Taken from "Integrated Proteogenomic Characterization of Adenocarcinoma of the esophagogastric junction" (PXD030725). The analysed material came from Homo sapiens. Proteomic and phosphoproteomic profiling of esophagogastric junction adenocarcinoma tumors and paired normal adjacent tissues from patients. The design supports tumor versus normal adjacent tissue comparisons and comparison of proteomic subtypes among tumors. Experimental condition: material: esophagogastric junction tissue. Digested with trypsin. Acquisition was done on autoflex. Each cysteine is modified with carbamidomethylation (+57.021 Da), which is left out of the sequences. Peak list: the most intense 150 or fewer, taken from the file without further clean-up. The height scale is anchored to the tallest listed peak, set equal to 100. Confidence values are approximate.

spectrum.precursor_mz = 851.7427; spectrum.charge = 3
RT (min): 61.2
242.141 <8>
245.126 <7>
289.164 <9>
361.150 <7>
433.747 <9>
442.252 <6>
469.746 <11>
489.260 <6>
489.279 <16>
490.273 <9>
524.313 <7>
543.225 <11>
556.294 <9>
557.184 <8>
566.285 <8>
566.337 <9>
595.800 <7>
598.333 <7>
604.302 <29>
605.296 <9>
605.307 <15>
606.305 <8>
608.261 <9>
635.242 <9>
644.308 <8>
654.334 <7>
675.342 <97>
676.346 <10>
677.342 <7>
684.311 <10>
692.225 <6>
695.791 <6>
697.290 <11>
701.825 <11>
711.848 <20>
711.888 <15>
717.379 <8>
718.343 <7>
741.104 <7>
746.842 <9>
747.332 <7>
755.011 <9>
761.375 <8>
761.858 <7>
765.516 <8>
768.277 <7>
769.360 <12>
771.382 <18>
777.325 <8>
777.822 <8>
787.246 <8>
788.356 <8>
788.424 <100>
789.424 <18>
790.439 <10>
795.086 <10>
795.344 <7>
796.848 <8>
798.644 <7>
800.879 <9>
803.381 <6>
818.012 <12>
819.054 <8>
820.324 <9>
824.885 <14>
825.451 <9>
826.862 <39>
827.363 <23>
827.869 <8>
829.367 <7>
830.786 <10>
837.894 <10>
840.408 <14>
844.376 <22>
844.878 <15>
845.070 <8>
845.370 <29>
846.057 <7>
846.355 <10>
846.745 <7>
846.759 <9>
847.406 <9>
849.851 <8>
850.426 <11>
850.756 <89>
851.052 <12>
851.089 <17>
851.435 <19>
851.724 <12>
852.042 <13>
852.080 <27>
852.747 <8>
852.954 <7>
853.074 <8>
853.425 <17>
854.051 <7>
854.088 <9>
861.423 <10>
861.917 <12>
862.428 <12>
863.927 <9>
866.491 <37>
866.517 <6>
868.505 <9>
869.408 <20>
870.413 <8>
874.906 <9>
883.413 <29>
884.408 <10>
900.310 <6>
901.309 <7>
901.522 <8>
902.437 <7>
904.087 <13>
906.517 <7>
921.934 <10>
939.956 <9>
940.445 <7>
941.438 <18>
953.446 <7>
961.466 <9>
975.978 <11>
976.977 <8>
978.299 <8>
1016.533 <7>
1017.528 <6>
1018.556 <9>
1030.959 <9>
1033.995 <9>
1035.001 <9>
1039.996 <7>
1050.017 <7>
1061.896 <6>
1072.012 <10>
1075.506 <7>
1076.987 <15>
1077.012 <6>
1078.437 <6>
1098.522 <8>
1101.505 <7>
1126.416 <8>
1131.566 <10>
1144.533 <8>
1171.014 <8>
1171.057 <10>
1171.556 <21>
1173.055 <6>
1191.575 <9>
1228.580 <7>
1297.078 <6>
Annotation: 289.164: y2, 489.279: y4, 604.302: y5, 675.342: y6, 788.424: y7, 901.522: y8, 1016.533: y9, 1131.566: y10, 566.285: y10^2+, 844.376: y16^2+, 1171.057: y22^2+, 866.491: b8, 433.747: b8^2+, 654.334: b13^2+, 711.848: b14^2+, 769.360: b15^2+, 826.862: b16^2+, 883.413: b17^2+, 939.956: b18^2+, 442.252: y8-H2O^2+, 1228.580: y11-H2O, 874.906: b17-NH3^2+, 846.057: parent-NH3^3+, 557.184: PDGGDD internal, 605.307: y5 isotope, 606.305: y5 2nd isotope, 676.346: y6 isotope, 789.424: y7 isotope, 827.363: b16^2+ isotope, 827.869: b16^2+ 2nd isotope, 844.878: y16^2+ isotope, 1017.528: y9 isotope, 1171.556: y22^2+ isotope
Best hit: VLGEKPELPDGGDDDDIIADISNR
Match confidence: very likely
Precursor mass error: -7.0 ppm
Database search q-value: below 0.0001
Protein: Scinderin (SCIN, Q9Y6U3)
Precursor neutral mass: 2552.206 Da
Stretches of unproven order: V1-L2, G3-L8, P9-D13, I21-S22, N23-R24